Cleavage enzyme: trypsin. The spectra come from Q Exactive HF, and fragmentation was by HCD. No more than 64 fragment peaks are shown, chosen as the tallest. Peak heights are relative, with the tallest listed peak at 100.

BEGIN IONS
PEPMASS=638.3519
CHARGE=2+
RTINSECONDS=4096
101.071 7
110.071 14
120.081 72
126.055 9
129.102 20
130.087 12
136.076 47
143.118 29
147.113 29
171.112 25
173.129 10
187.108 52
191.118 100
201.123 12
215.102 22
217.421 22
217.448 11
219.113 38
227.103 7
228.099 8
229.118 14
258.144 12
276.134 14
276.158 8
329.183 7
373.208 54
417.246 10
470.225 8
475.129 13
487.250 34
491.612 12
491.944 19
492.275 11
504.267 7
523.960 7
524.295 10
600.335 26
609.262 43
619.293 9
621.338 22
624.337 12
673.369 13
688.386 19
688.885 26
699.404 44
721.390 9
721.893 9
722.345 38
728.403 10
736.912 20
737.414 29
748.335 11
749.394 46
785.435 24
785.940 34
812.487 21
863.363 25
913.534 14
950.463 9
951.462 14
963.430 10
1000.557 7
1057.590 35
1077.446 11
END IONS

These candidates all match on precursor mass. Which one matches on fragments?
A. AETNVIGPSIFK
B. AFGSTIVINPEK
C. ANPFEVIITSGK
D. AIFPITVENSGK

The answer is B.

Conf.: almost certain, 99%
Identified fragments: 191.118 = a2+, 120.081 = immonium F, 373.208 = y3+, 699.404 = y6+, 219.113 = b2+, 1057.590 = y10+, 487.250 = y4+, 147.113 = y1+, 600.335 = y5+, 812.487 = y7+, 129.102 = y1-H2O+, 276.134 = b3+, 913.534 = y8+, 258.144 = y2-H2O+, 130.087 = y1-NH3+, 492.275 = y9-NH3++, 276.158 = y2+, 470.225 = y4-NH3+